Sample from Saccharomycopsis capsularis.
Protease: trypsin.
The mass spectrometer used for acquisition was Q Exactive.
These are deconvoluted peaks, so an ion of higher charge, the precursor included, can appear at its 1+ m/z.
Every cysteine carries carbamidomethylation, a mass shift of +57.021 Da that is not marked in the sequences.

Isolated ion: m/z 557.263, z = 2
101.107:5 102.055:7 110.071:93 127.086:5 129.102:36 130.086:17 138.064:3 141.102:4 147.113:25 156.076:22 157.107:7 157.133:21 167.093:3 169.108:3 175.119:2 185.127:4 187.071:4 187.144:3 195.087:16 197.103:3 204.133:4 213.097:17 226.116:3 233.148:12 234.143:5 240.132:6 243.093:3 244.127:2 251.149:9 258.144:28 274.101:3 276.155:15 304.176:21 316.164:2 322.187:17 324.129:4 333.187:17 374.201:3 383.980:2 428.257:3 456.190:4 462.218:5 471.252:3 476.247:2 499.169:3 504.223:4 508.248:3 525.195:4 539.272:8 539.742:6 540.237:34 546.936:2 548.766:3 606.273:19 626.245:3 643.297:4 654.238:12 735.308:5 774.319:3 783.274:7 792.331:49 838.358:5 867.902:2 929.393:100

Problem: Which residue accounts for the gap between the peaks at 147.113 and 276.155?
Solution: A residue mass of 129.043, that of glutamate (E), matches the observed gap of 129.042.

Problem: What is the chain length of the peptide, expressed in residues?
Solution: Length: 11 residues.

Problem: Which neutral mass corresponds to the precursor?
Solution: The expression (m/z − 1.00728) × 2 evaluates to 1112.511 Da.

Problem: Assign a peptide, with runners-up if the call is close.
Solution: ALHGEGSGEEK, probability 99%

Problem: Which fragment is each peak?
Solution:
- y9, 929.393
- H immonium, 110.071
- y8, 792.331
- y1-H2O, 129.102
- y2-H2O, 258.144
- y1, 147.113
- a2, 157.133
- b3-H2O, 304.176
- y6, 606.273
- y1-NH3, 130.086
- b3, 322.187
- int HG, 195.087
- y2, 276.155
- int LH, 251.149
- E immonium, 102.055
- y7, 735.308
- b9, 838.358
- y4, 462.218
- K immonium, 101.107
- y9-H2O²⁺, 456.190
- b2, 185.127
- int HGE, 324.129
- int GE, 187.071
- y8-H2O, 774.319
- int EGS, 274.101
- int HG-CO, 167.093
- b5, 508.248

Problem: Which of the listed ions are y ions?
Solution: y1, y2, y4, y6, y7, y8 and y9.

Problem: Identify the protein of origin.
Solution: Small ribosomal subunit protein eS1 (RPS1, A0AAV5QIK4, Saccharomycopsis crataegensis), residues 230 to 240.

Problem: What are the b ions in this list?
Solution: b2, b3, b5 and b9.

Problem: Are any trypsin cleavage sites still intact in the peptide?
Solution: No missed sites.